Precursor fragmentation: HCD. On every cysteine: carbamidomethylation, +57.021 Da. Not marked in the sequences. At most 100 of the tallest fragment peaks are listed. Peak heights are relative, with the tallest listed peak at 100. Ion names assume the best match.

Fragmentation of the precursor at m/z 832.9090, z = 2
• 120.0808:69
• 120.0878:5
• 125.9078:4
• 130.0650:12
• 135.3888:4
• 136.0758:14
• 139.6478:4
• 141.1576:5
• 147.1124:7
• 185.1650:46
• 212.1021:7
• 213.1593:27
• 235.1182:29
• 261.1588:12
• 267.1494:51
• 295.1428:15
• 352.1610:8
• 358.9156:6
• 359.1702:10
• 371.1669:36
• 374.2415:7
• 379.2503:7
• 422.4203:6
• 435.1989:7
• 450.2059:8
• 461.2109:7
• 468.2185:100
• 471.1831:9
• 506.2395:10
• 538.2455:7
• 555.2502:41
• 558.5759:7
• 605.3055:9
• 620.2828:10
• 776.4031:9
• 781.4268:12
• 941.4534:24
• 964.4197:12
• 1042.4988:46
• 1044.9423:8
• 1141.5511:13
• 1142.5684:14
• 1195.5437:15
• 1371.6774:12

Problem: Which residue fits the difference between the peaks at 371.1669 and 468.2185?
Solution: The difference is 97.0516, which corresponds to proline (P), residue mass 97.0528.

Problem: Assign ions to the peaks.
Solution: [(371.1669, "y(3)"), (468.2185, "y(4)"), (555.2502, "y(5)"), (781.4268, "y(7)"), (941.4534, "y(8)"), (1042.4988, "y(9)"), (1141.5511, "y(10)"), (295.1428, "b(2)"), (352.1610, "b(3)"), (450.2059, "y(4)-H2O"), (435.1989, "b(4)-H2O"), (506.2395, "b(5)-H2O"), (605.3055, "b(6)-H2O"), (267.1494, "a(2)"), (235.1182, "internal PH"), (120.0808, "imm. F")]

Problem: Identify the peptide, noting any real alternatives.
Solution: FFGTAVTCLLSPHSQ
Match confidence: 99%

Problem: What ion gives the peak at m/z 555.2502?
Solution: The ion y(5) gives the peak at m/z 555.2502; it corresponds to the last 5 residues (SPHSQ), charge 1+.

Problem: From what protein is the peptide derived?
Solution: RRP12-like protein (RRP12, Q5JTH9), residues 416 to 430.

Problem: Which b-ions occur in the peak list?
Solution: b2 and b3.

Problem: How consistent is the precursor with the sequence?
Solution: Computed m/z 832.9087, giving +0.4 ppm error.